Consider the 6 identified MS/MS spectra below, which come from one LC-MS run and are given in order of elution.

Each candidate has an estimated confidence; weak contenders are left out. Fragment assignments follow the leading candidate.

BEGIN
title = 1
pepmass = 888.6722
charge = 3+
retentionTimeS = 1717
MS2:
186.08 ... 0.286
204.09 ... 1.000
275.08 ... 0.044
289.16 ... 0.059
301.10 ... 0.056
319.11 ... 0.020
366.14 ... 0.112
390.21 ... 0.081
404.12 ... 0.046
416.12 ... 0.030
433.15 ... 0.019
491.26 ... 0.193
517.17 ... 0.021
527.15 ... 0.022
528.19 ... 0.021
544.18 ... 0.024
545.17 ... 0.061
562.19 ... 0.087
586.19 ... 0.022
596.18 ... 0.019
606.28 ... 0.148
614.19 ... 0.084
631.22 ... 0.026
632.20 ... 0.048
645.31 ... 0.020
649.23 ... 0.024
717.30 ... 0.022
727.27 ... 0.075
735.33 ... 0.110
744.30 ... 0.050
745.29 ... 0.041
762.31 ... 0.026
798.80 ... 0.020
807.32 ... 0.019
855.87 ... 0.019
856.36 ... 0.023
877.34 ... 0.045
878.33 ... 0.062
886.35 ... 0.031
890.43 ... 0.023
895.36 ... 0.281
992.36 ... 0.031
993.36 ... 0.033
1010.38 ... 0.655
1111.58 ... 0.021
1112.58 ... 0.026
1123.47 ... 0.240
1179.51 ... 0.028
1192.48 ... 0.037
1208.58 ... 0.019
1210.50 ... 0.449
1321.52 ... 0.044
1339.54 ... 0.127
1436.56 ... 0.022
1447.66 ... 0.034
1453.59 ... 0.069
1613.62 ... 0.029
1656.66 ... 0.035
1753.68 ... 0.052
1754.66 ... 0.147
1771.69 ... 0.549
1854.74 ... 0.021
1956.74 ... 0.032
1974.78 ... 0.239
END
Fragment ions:
289.16	y2
390.21	y3
491.26	y4
606.28	y5
735.33	y6
895.36	y7
1010.38	y8
1123.47	y9
1210.50	y10
1339.54	y11
1453.59	y12
1613.62	y13
807.32	y13^2
319.11	b3
433.15	b4
562.19	b5
649.23	b6
762.31	b7
877.34	b8
878.33	y7-17
993.36	y8-17
1192.48	y10-18
1436.56	y12-17
798.80	y13-17^2
301.10	b3-18
416.12	b4-17
544.18	b5-18
545.17	b5-17
631.22	b6-18
632.20	b6-17
744.30	b7-18
745.29	b7-17
186.08	HexNAc-H2O oxonium
204.09	HexNAc oxonium
366.14	HexHexNAc oxonium
528.19	Hex2HexNAc oxonium
886.35	Y0^2
1771.69	Y0
1974.78	Y1
275.08	int. C[Carbamidomethyl]N
404.12	int. C[Carbamidomethyl]NE
Interpretation: GTC[Carbamidomethyl]N[Glycan:HexNAc2Hex3]ESIDC[Carbamidomethyl]EDTTNR
Probability correct: 90%
Formula: C99H162N24O57S2; Monoisotopic mass: 2662.9957 Da

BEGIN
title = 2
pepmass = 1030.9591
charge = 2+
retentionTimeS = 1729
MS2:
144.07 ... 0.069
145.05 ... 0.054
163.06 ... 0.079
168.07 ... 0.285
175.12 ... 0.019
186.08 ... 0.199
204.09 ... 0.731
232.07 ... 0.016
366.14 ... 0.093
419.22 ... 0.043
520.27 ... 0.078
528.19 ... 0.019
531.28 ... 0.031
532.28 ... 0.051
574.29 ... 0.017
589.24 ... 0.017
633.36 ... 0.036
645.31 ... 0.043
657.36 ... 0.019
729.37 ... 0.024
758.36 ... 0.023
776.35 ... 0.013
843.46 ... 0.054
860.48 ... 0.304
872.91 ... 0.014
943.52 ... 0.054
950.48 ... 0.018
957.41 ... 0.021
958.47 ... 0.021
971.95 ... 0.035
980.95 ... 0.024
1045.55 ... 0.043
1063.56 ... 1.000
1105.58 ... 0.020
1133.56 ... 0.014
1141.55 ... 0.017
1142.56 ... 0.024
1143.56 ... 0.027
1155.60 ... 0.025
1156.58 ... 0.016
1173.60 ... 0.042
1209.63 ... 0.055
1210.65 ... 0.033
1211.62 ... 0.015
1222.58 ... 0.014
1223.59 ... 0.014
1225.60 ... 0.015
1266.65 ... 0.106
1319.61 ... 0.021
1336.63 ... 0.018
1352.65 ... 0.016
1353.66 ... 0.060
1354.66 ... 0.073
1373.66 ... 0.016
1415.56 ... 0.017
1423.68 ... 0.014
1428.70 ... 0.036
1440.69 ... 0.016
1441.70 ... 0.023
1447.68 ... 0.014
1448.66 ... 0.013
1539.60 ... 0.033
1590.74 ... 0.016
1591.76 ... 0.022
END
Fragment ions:
419.22	y4
520.27	y5
633.36	y6
657.36	b6
729.37	y7-18
144.07	HexNAc fragment oxonium
168.07	HexNAc-2H2O oxonium
186.08	HexNAc-H2O oxonium
204.09	HexNAc oxonium
366.14	HexHexNAc oxonium
528.19	Hex2HexNAc oxonium
532.28	Y1^2
860.48	Y0
1063.56	Y1
1209.63	Y1+Fuc
1266.65	Y2
1428.70	Y3
1590.74	Y4
Interpretation: IN[Glycan:HexNAc2Hex4Fuc1]ITNTGK
Probability correct: 90%
Formula: C82H141N13O47; Monoisotopic mass: 2059.9043 Da

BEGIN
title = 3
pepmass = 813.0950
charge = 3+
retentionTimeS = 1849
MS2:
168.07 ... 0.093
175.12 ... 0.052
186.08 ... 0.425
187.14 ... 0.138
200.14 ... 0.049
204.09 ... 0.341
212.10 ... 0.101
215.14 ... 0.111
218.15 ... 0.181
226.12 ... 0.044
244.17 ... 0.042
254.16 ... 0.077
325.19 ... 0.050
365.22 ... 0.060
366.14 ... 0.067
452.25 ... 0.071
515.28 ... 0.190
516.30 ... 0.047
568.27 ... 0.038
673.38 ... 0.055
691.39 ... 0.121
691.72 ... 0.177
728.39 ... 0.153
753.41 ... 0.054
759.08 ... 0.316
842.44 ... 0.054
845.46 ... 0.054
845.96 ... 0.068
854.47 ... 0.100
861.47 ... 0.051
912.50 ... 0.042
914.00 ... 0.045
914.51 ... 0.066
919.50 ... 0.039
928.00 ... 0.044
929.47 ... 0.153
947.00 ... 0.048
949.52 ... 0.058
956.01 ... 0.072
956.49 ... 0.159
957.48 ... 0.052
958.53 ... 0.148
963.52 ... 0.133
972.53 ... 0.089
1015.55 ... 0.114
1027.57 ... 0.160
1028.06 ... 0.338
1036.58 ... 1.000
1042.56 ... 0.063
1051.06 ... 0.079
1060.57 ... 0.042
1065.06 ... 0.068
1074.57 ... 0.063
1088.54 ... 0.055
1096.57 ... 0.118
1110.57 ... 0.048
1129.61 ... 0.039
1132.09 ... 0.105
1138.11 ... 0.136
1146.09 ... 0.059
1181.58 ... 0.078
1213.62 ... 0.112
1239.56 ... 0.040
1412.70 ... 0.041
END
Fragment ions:
218.15	y2
365.22	y3
452.25	y4
861.47	y8
254.16	b2
673.38	b6
958.53	b9
854.47	b16^2
928.00	b17^2
963.52	b18^2
200.14	y2-18
691.39	y13-18^2
949.52	y18-18^2
753.41	b7-17
845.46	b16-18^2
845.96	b16-17^2
919.50	b17-17^2
168.07	HexNAc-2H2O oxonium
186.08	HexNAc-H2O oxonium
204.09	HexNAc oxonium
366.14	HexHexNAc oxonium
759.08	Y1^3
1036.58	Y0^2
1138.11	Y1^2
226.12	int. PQ
Interpretation: RPPPPQPSTRPPQALSFAK with O-linked sugar of composition HexNAc1Hex1 (+365.132 Da) (unlocalised)
Probability correct: 90%

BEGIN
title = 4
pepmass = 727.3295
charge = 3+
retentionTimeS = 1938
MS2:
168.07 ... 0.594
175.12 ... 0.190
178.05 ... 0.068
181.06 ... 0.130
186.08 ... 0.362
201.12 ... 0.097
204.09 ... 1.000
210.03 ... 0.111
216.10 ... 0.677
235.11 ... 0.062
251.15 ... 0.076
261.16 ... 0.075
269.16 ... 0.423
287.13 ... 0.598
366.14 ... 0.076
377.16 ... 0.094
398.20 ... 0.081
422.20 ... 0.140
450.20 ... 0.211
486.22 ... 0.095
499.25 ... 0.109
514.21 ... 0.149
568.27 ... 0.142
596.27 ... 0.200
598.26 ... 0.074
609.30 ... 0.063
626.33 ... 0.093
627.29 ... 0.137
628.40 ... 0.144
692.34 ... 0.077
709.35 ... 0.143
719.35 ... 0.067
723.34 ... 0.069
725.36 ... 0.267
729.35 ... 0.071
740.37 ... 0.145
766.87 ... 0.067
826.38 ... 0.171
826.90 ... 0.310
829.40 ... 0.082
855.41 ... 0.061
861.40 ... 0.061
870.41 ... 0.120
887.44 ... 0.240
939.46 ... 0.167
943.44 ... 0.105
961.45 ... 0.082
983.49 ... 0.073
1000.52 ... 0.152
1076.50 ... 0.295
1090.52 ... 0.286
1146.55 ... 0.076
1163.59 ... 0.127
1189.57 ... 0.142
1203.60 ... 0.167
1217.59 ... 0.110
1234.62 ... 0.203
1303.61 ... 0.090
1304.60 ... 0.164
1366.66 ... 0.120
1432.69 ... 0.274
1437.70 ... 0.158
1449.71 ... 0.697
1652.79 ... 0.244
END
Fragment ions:
261.16	y2
626.33	y5
740.37	y6
887.44	y7
1000.52	y8
1163.59	y9
1234.62	y10
216.10	b2
287.13	b3
450.20	b4
961.45	b8
1189.57	b10
1303.61	b11
609.30	y5-17
723.34	y6-17
870.41	y7-17
983.49	y8-17
1146.55	y9-17
1217.59	y10-17
692.34	b6-18
943.44	b8-18
422.20	a4
168.07	HexNAc-2H2O oxonium
186.08	HexNAc-H2O oxonium
204.09	HexNAc oxonium
366.14	HexHexNAc oxonium
725.36	Y0^2
826.90	Y1^2
1449.71	Y0
1652.79	Y1
235.11	int. AY
Interpretation: SQAYIFNHDLN[Glycan:HexNAc2Hex2]K
Probability correct: 90%
Formula: C93H142N20O40; Monoisotopic mass: 2178.9692 Da

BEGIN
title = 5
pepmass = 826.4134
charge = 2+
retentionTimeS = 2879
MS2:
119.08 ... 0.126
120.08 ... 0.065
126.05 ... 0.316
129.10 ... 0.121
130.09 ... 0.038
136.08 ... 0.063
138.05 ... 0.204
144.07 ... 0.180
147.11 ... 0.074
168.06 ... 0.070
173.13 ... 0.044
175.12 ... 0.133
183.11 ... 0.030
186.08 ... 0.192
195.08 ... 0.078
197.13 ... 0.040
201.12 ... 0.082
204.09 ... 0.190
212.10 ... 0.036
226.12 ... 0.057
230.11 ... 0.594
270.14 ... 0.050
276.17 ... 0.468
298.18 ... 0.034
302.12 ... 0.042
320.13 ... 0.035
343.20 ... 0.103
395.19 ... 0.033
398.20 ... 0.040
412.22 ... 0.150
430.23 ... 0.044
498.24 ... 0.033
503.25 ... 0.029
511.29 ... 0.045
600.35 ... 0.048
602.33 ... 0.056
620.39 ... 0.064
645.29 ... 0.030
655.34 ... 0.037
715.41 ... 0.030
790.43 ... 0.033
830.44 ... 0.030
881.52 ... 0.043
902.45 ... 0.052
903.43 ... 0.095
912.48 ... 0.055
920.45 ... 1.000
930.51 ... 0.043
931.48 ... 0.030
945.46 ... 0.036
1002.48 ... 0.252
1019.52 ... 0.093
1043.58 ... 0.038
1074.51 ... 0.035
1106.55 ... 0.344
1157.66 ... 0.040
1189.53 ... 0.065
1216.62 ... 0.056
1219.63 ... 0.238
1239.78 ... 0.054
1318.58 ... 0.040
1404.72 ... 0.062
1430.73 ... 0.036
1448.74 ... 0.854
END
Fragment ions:
175.12	y1
276.17	y2
920.45	y8
1019.52	y9
1106.55	y10
1219.63	y11
230.11	b2
343.20	b3
430.23	b4
1002.48	y9-17
212.10	b2-18
412.22	b4-18
511.29	b5-18
138.05	HexNAc fragment oxonium
144.07	HexNAc fragment oxonium
168.06	HexNAc-2H2O oxonium
186.08	HexNAc-H2O oxonium
204.09	HexNAc oxonium
1448.74	Y0
173.13	int. IS-28
183.11	int. IS-18
197.13	int. VP
201.12	int. IS
298.18	int. VPT
645.29	int. PTMLSD
Interpretation: TQISVPTMLSDTR and O-linked sugar of composition HexNAc1 (+203.079 Da), position not fixed by the fragments
Probability correct: 90%

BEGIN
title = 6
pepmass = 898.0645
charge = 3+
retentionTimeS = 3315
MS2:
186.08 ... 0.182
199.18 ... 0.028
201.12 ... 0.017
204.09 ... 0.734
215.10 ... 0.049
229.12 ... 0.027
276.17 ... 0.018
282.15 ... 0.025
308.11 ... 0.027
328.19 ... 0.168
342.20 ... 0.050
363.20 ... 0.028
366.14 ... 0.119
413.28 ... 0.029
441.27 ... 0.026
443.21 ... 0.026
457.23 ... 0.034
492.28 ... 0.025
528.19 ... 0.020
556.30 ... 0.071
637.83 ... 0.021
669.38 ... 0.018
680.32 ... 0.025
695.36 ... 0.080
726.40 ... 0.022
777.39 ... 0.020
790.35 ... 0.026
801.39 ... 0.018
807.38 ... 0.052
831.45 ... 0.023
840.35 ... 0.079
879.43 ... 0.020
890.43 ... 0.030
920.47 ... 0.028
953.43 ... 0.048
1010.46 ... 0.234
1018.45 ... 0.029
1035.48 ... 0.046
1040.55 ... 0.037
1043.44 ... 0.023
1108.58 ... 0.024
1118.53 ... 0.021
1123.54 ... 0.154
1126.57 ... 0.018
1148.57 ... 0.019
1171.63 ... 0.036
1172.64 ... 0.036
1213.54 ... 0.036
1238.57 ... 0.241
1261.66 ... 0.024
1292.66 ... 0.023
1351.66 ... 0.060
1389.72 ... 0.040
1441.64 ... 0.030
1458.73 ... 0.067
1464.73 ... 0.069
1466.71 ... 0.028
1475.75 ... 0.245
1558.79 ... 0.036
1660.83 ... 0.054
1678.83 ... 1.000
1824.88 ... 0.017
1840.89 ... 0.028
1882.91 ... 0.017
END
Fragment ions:
276.17	y2
363.20	y3
807.38	y7
920.47	y8
1035.48	y9
1148.57	y10
1261.66	y11
215.10	b2
328.19	b3
441.27	b4
556.30	b5
669.38	b6
726.40	b7
790.35	y7-17
1018.45	y9-17
413.28	a4
186.08	HexNAc-H2O oxonium
204.09	HexNAc oxonium
366.14	HexHexNAc oxonium
528.19	Hex2HexNAc oxonium
1475.75	Y0
1678.83	Y1
201.12	int. DL-28
229.12	int. DL
342.20	int. DLI
457.23	int. DLID
Interpretation: VDLIDLGLC[Carbamidomethyl]NSTR plus an N-glycan near 1216 Da; its composition is open
Probability correct: 90%

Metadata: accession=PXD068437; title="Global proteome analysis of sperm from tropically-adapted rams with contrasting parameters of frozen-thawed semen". This one is from Ovis aries. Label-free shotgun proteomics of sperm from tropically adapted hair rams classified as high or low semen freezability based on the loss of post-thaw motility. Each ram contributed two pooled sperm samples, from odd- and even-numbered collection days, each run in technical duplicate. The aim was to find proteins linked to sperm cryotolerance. The sample was digested using trypsin. Which instrument? Q Exactive Plus.